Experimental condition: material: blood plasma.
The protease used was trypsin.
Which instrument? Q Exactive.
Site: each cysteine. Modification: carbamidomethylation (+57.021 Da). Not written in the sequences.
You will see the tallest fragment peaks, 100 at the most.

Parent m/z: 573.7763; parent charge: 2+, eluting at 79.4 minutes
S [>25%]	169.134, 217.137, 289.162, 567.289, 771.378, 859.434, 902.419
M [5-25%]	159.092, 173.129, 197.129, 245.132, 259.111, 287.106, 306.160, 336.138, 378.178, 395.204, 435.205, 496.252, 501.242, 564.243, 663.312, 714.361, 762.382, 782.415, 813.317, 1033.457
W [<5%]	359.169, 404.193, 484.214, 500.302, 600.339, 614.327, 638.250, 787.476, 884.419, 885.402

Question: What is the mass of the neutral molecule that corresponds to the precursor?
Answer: M = (m/z − 1.00728) × 2 = 1145.538 Da.

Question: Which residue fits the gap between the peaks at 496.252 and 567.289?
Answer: Taking the difference yields 71.037, in agreement with alanine (A), residue mass 71.037.

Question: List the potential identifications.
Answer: LMMGFATYGR
Reliability: 99%
Next best: none

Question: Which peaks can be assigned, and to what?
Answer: a2 (217.137), b2 (245.132), int. MGF (336.138), y3-NH3 (378.178), y3 (395.204), y4 (496.252), y5 (567.289), y6 (714.361), y7 (771.378), y8 (902.419), y9 (1033.457)